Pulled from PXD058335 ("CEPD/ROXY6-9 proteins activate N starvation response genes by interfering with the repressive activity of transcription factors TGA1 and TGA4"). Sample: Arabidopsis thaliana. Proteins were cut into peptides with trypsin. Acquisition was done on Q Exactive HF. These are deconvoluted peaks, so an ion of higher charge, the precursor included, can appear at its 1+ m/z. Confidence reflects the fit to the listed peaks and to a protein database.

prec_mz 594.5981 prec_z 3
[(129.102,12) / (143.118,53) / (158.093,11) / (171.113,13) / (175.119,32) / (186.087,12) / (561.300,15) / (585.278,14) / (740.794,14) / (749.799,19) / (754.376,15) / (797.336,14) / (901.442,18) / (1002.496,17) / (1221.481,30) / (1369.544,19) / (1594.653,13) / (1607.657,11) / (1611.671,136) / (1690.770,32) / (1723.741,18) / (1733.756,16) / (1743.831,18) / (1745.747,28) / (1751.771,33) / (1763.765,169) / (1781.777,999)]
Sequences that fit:
#1 GILEAHLSSC(+57.02)DEKER + a calcium ion in place of two protons (+37.947 Da) (site open)	40%
Precursor neutral mass: 1780.772 Da
Assignments: precursor (1781.777) | y13 (1611.671) | a2 (143.118) | y1 (175.119) | b11 (1221.481) | y12++ (749.799) | y11 (1369.544) | y4 (561.300) | y13-H2O++ (797.336) | y12-H2O++ (740.794) | b2 (171.113) | y13-NH3 (1594.653) | y1-NH3 (158.093) | b14 (1607.657)